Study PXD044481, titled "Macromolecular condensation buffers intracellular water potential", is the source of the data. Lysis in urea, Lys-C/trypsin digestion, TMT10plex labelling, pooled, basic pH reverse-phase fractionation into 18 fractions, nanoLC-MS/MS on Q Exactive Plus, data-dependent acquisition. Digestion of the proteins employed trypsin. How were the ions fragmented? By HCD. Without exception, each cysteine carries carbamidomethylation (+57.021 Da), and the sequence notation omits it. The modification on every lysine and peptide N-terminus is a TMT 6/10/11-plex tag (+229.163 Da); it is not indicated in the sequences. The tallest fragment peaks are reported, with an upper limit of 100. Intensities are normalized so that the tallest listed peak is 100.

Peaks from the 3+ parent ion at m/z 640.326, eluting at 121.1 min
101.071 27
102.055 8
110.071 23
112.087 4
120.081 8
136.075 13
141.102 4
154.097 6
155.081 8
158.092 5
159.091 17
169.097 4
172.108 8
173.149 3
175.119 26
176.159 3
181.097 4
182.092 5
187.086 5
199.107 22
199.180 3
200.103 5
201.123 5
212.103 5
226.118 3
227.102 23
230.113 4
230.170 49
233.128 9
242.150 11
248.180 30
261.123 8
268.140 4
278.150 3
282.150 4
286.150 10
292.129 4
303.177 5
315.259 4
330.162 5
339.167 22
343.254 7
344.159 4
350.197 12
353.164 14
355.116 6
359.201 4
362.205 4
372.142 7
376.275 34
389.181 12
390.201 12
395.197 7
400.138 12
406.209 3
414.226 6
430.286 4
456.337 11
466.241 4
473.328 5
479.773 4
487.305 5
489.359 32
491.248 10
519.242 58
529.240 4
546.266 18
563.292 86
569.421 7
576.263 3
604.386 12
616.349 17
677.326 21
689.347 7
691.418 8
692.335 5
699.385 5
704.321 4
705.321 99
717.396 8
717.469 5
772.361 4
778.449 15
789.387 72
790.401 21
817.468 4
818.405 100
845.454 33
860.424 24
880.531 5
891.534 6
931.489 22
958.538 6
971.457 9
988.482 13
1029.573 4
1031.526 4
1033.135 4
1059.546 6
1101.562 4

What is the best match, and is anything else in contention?
CEWLIQAPEPYQR
Chance of being right: 0.99

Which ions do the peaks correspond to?
101.071 imm Q, 102.055 imm E, 112.087 imm R-NH3, 136.075 imm Y, 141.102 AP-CO internal, 158.092 y_1-NH3+, 159.091 imm W, 169.097 AP internal, 172.108 QA-CO internal, 175.119 y_1+, 199.107 PE-CO internal, 200.103 QA internal, 227.102 PE internal, 230.170 intact tag, 233.128 PY-CO internal, 242.150 IQ internal, 261.123 PY internal, 282.150 y_4++, 286.150 y_2-NH3+, 292.129 YQ internal, 303.177 y_2+, 362.205 a_1+, 389.181 PYQ internal, 390.201 b_1+, 395.197 y_6++, 466.241 y_3+, 491.248 a_2+, 519.242 b_2+, 546.266 y_4-NH3+, 563.292 y_4+, 677.326 a_3+, 692.335 y_5+, 705.321 b_3+, 772.361 y_6-NH3+, 789.387 y_6+, 818.405 b_4+, 860.424 y_7+, 931.489 b_5+, 971.457 y_8-NH3+, 988.482 y_8+, 1059.546 b_6+, 1101.562 y_9+
Likely co-fragmented peptide: SLGETQLALSSDLK (3+, m/z 640.71): 376.275 y_1+, 430.286 b_2+, 487.305 b_3+, 489.359 y_2+, 604.386 y_3+, 616.349 b_4+, 691.418 y_4+, 717.396 b_5+, 778.449 y_5+, 845.454 b_6+, 891.534 y_6+, 958.538 b_7+, 1029.573 b_8+